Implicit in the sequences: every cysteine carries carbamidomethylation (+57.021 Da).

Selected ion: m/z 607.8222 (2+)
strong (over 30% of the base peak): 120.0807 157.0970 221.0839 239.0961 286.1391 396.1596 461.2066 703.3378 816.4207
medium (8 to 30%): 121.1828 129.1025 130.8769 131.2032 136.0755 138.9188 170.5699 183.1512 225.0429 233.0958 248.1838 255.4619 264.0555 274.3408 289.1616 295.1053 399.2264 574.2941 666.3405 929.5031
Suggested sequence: (carb)-LELLELGDNR, probable
Mods: carbamylation on the N-terminus | Formula: C51H87N15O19 | Calculated mass: 1213.6303 Da | Explained intensity: 53% | Bond coverage: 7 of 9 | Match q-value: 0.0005
Annotation: 129.1025 a1, 157.0970 b1, 286.1391 b2, 289.1616 y2, 399.2264 b3, 461.2066 y4, 574.2941 y5, 703.3378 y6, 816.4207 y7, 929.5031 y8

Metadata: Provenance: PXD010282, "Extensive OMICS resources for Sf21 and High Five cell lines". The study's record names Spodoptera frugiperda and Trichoplusia ni. Experimental condition: strain: High Five; material: cells; extract: tryptic peptides, high pH reversed-phase prefractionated; method: MaxQuant Andromeda peak list, HCD FTMS. The proteins underwent trypsin digestion. Fragments with a clear isotope pattern were recalculated as singly charged ions.